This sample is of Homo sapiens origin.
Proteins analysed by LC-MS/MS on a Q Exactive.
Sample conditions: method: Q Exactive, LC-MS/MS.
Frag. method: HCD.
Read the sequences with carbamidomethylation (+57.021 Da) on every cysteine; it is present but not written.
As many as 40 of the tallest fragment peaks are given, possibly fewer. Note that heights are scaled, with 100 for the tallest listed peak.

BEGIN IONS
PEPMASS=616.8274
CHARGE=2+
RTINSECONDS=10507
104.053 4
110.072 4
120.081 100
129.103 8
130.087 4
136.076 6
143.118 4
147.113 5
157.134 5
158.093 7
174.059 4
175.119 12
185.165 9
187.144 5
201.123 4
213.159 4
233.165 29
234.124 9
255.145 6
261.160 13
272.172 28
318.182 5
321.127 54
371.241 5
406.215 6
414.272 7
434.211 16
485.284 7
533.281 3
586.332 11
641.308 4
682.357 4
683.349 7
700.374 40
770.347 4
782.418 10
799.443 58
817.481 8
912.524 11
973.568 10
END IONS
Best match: [+42.0106]-MFIVNTNVPR
Match probability: 99%
Modified residues: acetylation on the N-terminus | Chemical formula: C55H89N15O15S | Error: +1.6 ppm | Share of listed intensity explained: 82% | Taxon: Homo sapiens | Precursor neutral mass: 1231.640 Da | Order not fixed by the main ion series: none
Interpreted peaks:
m/z 104.053: imm M
m/z 120.081: imm F
m/z 158.093: y1-NH3
m/z 174.059: b1
m/z 175.119: y1
m/z 185.165: int. IV-CO
m/z 213.159: int. IV
m/z 233.165: int. FI-CO
m/z 255.145: y2-NH3
m/z 261.160: int. FI
m/z 272.172: y2
m/z 321.127: b2
m/z 371.241: y3
m/z 406.215: a3
m/z 434.211: b3
m/z 485.284: y4
m/z 533.281: b4
m/z 586.332: y5
m/z 683.349: y6-NH3
m/z 700.374: y6
m/z 782.418: y7-NH3
m/z 799.443: y7
m/z 912.524: y8